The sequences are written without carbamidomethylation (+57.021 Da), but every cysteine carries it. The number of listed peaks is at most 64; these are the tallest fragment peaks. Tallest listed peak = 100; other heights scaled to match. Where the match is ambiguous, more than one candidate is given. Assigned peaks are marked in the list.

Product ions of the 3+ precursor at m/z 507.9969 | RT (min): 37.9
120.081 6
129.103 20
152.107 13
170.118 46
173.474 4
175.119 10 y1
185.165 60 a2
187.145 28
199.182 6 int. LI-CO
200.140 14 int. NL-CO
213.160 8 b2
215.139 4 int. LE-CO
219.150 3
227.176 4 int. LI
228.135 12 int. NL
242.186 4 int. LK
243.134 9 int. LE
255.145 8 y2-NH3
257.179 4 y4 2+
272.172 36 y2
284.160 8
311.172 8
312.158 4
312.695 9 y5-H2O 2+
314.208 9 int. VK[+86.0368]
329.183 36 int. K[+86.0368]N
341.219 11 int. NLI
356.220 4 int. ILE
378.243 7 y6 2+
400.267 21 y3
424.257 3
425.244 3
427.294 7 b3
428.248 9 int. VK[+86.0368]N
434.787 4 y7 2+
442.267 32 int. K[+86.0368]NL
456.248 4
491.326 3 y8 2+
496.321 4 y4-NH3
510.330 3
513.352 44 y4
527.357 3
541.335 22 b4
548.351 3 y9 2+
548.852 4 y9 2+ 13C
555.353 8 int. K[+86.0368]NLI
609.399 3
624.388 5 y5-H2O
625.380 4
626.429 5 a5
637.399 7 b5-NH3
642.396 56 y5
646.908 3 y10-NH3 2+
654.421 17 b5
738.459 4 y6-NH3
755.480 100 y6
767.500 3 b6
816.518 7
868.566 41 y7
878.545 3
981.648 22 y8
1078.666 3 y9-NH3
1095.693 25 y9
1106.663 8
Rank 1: LVK[+86.0368]NLILELKPR [probable]
Modified residues: hydroxyisobutyrylation on K3 | Chemical formula: C71H128N18O18 | Calculated monoisotopic mass: 1520.9654 Da | Neutral mass: 1520.969 Da

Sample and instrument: The sample material stems from Mus musculus. The protein sample was treated with trypsin for digestion. The measurements used Q Exactive Plus as the mass spectrometer and HCD for fragmentation.